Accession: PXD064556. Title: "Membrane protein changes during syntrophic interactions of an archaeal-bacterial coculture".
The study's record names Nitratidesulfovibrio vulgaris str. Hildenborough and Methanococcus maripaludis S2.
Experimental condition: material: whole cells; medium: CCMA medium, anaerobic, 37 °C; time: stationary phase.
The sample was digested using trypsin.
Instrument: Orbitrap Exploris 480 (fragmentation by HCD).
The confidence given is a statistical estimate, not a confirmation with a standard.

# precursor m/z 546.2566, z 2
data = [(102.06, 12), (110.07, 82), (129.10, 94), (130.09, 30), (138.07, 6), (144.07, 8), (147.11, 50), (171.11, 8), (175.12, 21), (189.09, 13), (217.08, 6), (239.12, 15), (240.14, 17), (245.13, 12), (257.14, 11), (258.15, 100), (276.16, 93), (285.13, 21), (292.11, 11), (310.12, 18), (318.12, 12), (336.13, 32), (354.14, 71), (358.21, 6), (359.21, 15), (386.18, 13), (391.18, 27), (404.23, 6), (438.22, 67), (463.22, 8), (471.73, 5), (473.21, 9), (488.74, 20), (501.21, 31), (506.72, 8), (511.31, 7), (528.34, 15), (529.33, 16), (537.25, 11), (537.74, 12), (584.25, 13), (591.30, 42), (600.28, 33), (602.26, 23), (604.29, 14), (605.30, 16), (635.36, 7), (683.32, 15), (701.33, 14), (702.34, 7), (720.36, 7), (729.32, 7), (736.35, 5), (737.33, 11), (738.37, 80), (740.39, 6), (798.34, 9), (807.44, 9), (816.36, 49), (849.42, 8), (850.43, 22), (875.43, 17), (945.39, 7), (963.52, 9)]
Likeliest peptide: DTHFTVDEK (secure)
PTMs: none | Theoretical neutral mass: 1090.4931 Da | Explained intensity: 76% | Protein match: Protein translocase subunit SecA (secA, Q72DV4) | Protein positions: 249-257 | Protein's organism: Nitratidesulfovibrio vulgaris | Measured neutral mass: 1090.499 Da | Order taken from the database: none
Peak annotations:
* 258.15 = y2-H2O
* 129.10 = y1-H2O
* 276.16 = y2
* 110.07 = imm H
* 738.37 = y6
* 354.14 = b3
* 438.22 = y7 2+
* 147.11 = y1
* 816.36 = b7
* 591.30 = y5
* 336.13 = b3-H2O
* 501.21 = b4
* 130.09 = y1-NH3
* 391.18 = y3
* 602.26 = b5
* 285.13 = internal HF
* 488.74 = y8 2+
* 875.43 = y7
* 239.12 = internal TH
* 683.32 = b6-H2O
* 701.33 = b6
* 386.18 = internal THF
* 189.09 = a2
* 584.25 = b5-H2O
* 537.74 = p-NH3 2+
* 102.06 = imm E
* 537.25 = p-H2O 2+
* 257.14 = internal HF-CO
* 798.34 = b7-H2O
* 473.21 = a4
* 463.22 = internal FTVD
* 720.36 = y6-H2O
* 945.39 = b8
* 217.08 = b2